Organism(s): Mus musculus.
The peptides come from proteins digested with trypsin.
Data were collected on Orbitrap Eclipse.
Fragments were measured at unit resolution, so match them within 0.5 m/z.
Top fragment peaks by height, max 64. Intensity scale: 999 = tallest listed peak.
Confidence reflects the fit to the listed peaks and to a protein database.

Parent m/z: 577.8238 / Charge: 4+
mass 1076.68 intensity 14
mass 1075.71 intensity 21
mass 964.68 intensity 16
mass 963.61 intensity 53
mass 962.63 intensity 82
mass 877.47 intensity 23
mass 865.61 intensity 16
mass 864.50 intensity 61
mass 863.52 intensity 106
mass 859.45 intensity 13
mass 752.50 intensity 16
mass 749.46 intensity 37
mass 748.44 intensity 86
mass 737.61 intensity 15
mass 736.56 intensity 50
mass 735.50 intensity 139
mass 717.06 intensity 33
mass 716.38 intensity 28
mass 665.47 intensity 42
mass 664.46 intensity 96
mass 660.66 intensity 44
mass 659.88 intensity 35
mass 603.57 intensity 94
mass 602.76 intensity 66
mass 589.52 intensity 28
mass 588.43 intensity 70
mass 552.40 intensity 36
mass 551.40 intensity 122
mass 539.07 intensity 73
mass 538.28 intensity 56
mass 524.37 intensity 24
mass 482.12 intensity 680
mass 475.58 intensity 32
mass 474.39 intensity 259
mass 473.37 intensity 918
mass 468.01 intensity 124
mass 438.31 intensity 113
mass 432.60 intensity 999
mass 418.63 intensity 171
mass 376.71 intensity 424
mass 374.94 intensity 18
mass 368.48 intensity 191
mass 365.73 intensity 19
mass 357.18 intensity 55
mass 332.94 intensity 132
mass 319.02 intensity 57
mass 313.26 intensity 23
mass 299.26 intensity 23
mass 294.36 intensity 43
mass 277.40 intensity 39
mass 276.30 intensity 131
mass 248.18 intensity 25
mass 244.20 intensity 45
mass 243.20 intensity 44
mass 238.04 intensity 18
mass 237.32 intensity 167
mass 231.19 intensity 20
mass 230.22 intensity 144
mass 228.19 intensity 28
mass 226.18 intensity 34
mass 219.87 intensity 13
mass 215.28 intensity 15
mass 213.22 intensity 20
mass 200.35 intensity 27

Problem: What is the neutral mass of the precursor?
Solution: Subtract 1.00728 from the m/z and multiply the result by 4: 2307.266 Da.

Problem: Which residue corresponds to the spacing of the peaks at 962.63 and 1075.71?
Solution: A gap of 113.08 fits leucine or isoleucine (L/I), residue mass 113.08.

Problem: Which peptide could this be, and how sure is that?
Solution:
- (tmt)-AHLLAQVIENLEC(cam)DPK(tmt): almost certain, 99%

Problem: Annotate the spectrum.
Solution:
| m/z | ion |
|---|---|
| 432.60 | b6^2 |
| 473.37 | y2 |
| 482.12 | b7^2 |
| 474.39 | y2 isotope |
| 368.48 | b5^2 |
| 237.32 | y2^2 |
| 735.50 | b5 |
| 332.94 | b4^2 |
| 276.30 | b3^2 |
| 551.40 | b3 |
| 438.31 | b2 |
| 863.52 | b6 |
| 664.46 | b4 |
| 748.44 | y4 |
| 962.63 | b7 |
| 588.43 | y3 |
| 864.50 | b6 isotope |
| 963.61 | b7 isotope |
| 736.56 | b5 isotope |
| 665.47 | b4 isotope |
| 749.46 | y4 isotope |
| 552.40 | b3 isotope |
| 659.88 | b10^2 |
| 716.38 | b11^2 |
| 589.52 | y3 isotope |
| 877.47 | y5 |
| 1075.71 | b8 |
| 1076.68 | b8 isotope |

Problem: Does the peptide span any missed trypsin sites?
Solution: No, none.

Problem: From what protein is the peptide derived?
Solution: m7GpppX diphosphatase (Dcps, Q9DAR7), residues 294 to 309.

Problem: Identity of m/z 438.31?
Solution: The annotation at m/z 438.31 is b2, which stands for the first 2 residues (AH), charge 1+.